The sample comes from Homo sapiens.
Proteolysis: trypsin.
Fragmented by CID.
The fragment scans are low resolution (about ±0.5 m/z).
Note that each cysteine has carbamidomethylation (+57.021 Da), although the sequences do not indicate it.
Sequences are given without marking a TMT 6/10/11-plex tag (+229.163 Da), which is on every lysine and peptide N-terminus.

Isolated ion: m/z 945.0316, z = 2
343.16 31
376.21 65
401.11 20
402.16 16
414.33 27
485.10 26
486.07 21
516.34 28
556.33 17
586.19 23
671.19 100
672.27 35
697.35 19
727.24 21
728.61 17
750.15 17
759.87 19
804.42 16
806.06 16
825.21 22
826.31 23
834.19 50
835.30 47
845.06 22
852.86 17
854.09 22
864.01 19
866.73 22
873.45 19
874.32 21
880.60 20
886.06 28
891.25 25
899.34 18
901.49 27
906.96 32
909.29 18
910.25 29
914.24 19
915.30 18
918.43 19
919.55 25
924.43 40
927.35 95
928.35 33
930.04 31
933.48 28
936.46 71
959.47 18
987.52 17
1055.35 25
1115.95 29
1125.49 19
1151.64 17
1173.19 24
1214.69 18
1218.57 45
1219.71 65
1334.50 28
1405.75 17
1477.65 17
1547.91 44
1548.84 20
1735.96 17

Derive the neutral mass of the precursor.
The value is 1888.049 Da, the product of (m/z − 1.00728) and 2.

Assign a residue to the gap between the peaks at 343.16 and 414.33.
They sit 71.17 apart, and that matches alanine (A) (residue mass 71.04).

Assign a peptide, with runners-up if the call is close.
IAAADYIPTVEDILR, 98%

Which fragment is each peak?
343.16: b1
401.11: y3
414.33: b2
485.10: b3
516.34: y4
556.33: b4
671.19: b5
672.27: b5 M+1
727.24: y6-NH3
834.19: b6
1055.35: y9
1218.57: y10